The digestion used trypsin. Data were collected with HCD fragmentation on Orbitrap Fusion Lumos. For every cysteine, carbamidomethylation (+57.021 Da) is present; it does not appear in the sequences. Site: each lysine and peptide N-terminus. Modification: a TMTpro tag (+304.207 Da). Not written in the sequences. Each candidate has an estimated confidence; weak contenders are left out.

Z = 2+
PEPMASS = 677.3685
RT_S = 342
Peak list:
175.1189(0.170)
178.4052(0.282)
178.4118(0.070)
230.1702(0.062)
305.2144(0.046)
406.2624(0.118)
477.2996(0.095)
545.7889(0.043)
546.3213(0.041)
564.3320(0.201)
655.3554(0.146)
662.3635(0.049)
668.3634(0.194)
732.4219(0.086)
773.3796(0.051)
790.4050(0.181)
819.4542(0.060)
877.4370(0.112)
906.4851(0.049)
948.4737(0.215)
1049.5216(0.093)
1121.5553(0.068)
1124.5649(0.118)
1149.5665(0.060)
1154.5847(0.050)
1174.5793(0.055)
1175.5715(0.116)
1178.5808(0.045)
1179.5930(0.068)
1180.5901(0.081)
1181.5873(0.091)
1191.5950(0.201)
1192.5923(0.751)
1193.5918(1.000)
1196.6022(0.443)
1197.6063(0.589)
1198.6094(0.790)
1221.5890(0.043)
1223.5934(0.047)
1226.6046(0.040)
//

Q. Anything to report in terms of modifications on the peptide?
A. The answer is no.

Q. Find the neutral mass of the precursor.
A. 1352.722 Da, i.e. (m/z − 1.00728) × 2.

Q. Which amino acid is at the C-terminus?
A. That is arginine (R).

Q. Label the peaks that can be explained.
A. 175.1189 -> y1; 305.2144 -> tag ion; 406.2624 -> b1; 477.2996 -> b2; 546.3213 -> b3-H2O; 564.3320 -> b3; 668.3634 -> prec-H2O^2; 732.4219 -> b5; 773.3796 -> y8-NH3; 790.4050 -> y8; 819.4542 -> b6; 877.4370 -> y9; 906.4851 -> b7; 948.4737 -> y10

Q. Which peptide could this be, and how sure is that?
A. TASPASSTTAR 0.99

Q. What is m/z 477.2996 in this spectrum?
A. The ion at m/z 477.2996 is b2, corresponding to the first 2 residues (TA), charge 1+.

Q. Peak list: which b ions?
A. b1, b2, b3, b5, b6 and b7.

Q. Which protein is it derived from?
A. PDZ and LIM domain protein 1 (PDLIM1, O00151), residues 128 to 138.